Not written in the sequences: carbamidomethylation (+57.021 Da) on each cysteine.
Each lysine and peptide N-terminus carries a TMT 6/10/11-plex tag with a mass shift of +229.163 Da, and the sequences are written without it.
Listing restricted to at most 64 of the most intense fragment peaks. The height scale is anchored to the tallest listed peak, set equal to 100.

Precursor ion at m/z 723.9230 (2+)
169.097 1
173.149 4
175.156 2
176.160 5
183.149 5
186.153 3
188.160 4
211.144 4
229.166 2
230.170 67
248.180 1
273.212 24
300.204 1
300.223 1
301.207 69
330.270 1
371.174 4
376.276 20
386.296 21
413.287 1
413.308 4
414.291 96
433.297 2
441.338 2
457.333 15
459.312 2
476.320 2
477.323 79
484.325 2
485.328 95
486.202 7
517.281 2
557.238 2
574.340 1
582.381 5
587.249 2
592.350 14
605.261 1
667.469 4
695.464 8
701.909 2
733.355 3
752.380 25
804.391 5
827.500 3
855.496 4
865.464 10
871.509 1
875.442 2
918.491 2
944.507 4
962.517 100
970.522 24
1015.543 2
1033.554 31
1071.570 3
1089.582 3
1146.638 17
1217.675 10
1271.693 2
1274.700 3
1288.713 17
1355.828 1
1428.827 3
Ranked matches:
#1 ALAPLCDTK [99%]
Monoisotopic mass: 1445.8318 Da; Backbone bonds with an ion: 8 of 8; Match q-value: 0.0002
Fragment matches: 169.097: int(AP) | 183.149: int(PL-28) | 211.144: int(PL) | 230.170: whole tag | 273.212: a1 | 301.207: b1 | 371.174: int(PLC) | 376.276: y1 | 386.296: a2 | 414.291: b2 | 457.333: a3 | 459.312: y2-18 | 477.323: y2 | 485.328: b3 | 486.202: int(PLCD) | 517.281: y7^2 | 574.340: y3-18 | 582.381: b4 | 587.249: int(PLCDT) | 592.350: y3 | 667.469: a5 | 695.464: b5 | 752.380: y4 | 827.500: a6 | 855.496: b6 | 865.464: y5 | 944.507: y6-18 | 962.517: y6 | 970.522: b7 | 1015.543: y7-18 | 1033.554: y7 | 1071.570: b8 | 1146.638: y8

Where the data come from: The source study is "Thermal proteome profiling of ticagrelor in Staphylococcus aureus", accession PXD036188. Species sampled: Staphylococcus aureus. Recorded for this sample: tmt mix: ticagrelor doses and temperatures (2D thermal proteome profiling). The proteins were cleaved with trypsin. Acquired on Q Exactive.